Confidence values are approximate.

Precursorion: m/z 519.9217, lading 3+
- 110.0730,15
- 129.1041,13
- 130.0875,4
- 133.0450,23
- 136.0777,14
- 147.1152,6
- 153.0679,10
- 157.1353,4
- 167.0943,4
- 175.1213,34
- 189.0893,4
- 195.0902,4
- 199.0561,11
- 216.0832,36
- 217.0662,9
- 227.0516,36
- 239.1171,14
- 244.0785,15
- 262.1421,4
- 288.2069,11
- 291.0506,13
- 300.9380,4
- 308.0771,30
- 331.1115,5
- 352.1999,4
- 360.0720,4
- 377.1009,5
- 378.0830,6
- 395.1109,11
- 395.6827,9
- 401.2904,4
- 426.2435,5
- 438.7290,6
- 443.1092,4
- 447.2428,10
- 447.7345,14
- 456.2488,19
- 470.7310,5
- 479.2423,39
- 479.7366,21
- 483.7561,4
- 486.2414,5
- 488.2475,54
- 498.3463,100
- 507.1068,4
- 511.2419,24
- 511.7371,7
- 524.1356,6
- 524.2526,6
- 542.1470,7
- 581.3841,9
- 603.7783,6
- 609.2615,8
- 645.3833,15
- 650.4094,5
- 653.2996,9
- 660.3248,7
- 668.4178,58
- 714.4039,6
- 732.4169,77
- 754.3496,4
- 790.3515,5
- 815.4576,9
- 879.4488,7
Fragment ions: 175.1213 = y1, 524.2526 = y4, 653.2996 = y5, 790.3515 = y6, 395.6827 = y6(2+), 603.7783 = y10(2+), 660.3248 = y11(2+), 486.2414 = y12(3+), 239.1171 = b2, 352.1999 = b3, 110.0730 = immonium H, 136.0777 = immonium Y
Top hit: THLSSELHEAYDR - fairly confident, 90%
PTMs: none; Theoretical neutral mass: 1556.7219 Da; Precursor mass error: +13.7 ppm; Intensity explained: 14%; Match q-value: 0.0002; Source protein: Lysine--tRNA ligase (lysS, A0AAW9K339); Protein positions: 40-52; Measured neutral mass: 1556.743 Da; Residues the ladder does not order: S4-L7, A10-D12

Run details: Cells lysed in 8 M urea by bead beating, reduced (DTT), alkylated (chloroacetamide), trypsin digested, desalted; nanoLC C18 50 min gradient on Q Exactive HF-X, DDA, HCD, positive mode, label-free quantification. Sample conditions: material: bacterial cells; medium: meat simulation medium; time: exponential growth phase. The sample was digested using trypsin. The instrument was Q Exactive HF-X, and the fragmentation method was HCD.